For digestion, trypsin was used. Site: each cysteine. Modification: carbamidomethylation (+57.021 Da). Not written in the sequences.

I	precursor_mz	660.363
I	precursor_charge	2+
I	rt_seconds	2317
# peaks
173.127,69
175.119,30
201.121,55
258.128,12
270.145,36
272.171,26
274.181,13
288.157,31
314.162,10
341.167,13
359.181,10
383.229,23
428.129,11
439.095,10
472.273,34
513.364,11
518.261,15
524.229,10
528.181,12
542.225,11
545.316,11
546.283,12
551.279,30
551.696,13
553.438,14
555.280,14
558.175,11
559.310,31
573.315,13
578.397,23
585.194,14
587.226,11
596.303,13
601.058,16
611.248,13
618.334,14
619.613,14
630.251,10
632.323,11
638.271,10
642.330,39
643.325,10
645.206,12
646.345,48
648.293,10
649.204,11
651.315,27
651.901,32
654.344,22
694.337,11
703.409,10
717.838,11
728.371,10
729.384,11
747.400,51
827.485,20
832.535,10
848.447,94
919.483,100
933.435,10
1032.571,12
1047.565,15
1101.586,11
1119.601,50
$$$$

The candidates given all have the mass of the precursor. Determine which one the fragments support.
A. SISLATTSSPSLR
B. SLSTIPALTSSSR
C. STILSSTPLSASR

Answer A: SISLATTSSPSLR. Matched b and y ions by option: 12 for A, 5 for B and 1 for C.

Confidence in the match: 0.99
Annotation: [(919.483, "y9"), (848.447, "b9"), (173.127, "a2"), (201.121, "b2"), (747.400, "y7"), (1119.601, "y11"), (646.345, "y6"), (270.145, "b3-H2O"), (472.273, "b5"), (559.310, "y5"), (288.157, "b3"), (175.119, "y1"), (383.229, "b4-H2O"), (573.315, "b6"), (1032.571, "y10"), (1101.586, "y11-H2O"), (729.384, "y7-H2O")]